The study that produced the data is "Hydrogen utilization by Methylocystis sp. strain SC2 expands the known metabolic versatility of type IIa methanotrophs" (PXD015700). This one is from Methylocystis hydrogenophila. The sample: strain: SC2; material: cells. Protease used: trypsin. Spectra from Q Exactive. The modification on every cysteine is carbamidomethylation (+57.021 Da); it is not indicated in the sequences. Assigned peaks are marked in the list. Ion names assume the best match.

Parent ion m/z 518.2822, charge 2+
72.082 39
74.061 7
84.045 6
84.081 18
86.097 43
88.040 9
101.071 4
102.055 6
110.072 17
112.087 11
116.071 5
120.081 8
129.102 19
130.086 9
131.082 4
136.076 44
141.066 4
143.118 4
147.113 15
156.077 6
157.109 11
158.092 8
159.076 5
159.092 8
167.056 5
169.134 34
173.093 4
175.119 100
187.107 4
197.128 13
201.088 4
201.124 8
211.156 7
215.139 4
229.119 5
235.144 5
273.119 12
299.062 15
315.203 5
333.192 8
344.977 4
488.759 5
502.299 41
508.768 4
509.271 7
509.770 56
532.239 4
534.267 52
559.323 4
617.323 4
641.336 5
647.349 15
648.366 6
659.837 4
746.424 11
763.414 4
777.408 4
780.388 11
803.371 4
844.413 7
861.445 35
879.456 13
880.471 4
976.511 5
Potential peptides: no reliable match